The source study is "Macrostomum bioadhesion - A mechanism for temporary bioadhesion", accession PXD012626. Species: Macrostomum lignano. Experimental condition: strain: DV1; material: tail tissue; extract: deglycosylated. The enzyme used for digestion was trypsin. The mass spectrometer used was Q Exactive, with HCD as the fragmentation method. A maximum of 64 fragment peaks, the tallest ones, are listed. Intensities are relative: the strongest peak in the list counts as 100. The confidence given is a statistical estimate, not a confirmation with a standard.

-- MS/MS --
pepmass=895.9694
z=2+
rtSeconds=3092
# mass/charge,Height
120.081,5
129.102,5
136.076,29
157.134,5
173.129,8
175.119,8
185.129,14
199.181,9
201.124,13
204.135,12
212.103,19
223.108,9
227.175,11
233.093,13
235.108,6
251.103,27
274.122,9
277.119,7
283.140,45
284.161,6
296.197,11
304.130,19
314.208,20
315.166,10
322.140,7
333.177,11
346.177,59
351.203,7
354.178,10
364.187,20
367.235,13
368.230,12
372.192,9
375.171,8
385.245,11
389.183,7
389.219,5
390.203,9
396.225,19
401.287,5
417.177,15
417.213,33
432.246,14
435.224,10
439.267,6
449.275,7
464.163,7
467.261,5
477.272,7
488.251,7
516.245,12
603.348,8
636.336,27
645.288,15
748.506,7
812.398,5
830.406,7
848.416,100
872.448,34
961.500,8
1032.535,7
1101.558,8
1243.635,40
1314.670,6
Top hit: YSILAPNAIPDGFVEGK (firm, 99%)
Formula: C83H127N19O25; Theoretical neutral mass: 1789.9251 Da; Precursor error: -0.4 ppm; Observed mass: 1789.924 Da; Stretches of unproven order: Y1-S2, P6-N7, P10-D11, G12-F13, G16-K17
Ions assigned: 204.135 = y2+, 333.177 = y3+, 432.246 = y4+, 636.336 = y6+, 848.416 = y8+, 961.500 = y9+, 1032.535 = y10+, 1243.635 = y12+, 1314.670 = y13+, 251.103 = b2+, 364.187 = b3+, 477.272 = b4+, 129.102 = y1-H2O+, 315.166 = y3-H2O+, 830.406 = y8-H2O+, 233.093 = b2-H2O+, 346.177 = b3-H2O+, 223.108 = a2+, 449.275 = a4+, 157.134 = int(LA-CO), 173.129 = int(SI-CO), 185.129 = int(LA), 199.181 = int(IL-CO), 201.124 = int(SI), 212.103 = int(PN), 227.175 = int(IL), 283.140 = int(APN), 296.197 = int(SIL-H2O), 314.208 = int(SIL), 354.178 = int(APNA), 385.245 = int(SILA), 396.225 = int(LAPN), 417.177 = int(PDGF), 516.245 = int(PDGFV), 645.288 = int(PDGFVE), 120.081 = imm. F, 136.076 = imm. Y